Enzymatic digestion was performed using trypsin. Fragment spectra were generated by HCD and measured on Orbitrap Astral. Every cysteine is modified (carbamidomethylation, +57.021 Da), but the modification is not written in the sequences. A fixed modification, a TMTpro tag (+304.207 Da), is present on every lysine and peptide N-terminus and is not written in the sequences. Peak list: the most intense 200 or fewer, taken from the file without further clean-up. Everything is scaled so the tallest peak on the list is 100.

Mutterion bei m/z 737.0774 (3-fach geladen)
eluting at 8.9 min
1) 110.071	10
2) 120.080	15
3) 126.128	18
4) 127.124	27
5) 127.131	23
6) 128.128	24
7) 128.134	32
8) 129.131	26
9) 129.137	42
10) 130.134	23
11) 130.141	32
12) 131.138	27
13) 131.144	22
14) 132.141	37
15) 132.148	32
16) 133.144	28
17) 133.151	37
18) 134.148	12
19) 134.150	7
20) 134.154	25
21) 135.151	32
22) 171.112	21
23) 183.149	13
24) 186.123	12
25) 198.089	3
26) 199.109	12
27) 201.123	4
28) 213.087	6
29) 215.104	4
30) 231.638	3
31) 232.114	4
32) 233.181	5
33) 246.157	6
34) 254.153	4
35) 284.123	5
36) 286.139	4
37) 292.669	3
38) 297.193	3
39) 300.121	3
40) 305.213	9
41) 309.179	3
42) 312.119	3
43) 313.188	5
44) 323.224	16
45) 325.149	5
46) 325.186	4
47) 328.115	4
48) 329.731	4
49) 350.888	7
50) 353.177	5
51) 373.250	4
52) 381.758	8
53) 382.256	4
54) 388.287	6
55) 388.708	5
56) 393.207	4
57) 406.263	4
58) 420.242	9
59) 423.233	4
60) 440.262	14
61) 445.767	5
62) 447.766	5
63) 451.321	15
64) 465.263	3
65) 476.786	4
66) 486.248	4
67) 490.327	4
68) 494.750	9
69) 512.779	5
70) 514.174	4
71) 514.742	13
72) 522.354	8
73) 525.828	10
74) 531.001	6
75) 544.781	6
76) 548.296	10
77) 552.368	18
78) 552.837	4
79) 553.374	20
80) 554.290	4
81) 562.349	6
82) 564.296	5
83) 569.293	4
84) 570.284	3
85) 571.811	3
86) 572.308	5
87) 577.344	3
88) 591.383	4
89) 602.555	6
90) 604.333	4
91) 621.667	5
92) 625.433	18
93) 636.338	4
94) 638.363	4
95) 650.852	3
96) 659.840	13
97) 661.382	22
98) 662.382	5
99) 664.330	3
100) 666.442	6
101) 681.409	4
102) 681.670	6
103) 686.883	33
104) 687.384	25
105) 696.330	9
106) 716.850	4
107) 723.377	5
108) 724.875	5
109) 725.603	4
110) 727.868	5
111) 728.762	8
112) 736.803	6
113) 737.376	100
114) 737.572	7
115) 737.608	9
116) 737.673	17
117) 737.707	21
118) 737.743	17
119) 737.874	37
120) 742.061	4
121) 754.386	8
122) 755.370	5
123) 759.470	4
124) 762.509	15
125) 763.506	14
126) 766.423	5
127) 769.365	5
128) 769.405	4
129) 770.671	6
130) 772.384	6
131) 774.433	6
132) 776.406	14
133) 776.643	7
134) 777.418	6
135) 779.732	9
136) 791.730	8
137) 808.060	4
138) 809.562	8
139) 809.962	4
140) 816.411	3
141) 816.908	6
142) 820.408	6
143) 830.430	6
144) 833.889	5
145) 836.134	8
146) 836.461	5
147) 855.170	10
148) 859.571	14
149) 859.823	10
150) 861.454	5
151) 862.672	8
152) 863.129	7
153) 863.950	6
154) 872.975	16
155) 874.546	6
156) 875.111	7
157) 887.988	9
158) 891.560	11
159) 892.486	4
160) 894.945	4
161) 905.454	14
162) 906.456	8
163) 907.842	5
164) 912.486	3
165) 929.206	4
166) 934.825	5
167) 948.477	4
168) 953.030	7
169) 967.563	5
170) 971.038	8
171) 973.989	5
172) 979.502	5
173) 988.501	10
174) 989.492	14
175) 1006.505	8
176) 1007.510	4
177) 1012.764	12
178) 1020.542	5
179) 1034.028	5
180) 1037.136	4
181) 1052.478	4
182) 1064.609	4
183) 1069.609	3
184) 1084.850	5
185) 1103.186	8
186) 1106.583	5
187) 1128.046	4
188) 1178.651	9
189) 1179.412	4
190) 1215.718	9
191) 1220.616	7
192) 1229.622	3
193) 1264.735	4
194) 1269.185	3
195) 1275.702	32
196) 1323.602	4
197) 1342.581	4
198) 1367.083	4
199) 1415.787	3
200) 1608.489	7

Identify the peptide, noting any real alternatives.
* DQLDETVNVEPLTK | near certain, 99%

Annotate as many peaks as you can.
y1 at 451.321; y2 at 552.368; y4 at 762.509; y4^2 at 381.758; y5 at 891.560; y7^2 at 552.837; b1 at 420.242; b2 at 548.296; b3 at 661.382; b4 at 776.406; b5 at 905.454; b6 at 1006.505; y4-17^2 at 373.250; y10-18 at 1415.787; y11-17^2 at 766.423; b6-18 at 988.501; b6-17 at 989.492; tag ion at 305.213; tag reporter at 126.128; tag reporter at 127.124; tag reporter at 127.131; tag reporter at 128.128; tag reporter at 128.134; tag reporter at 129.131; tag reporter at 129.137; tag reporter at 130.134; tag reporter at 130.141; tag reporter at 131.138; tag reporter at 131.144; tag reporter at 132.141; tag reporter at 132.148; tag reporter at 133.144; tag reporter at 133.151; tag reporter at 134.148; tag reporter at 134.150; tag reporter at 134.154; tag reporter at 135.151; y4^2 13C at 382.256; b3 13C at 662.382; y4 13C at 763.506; b5 13C at 906.456; b6 13C at 1007.510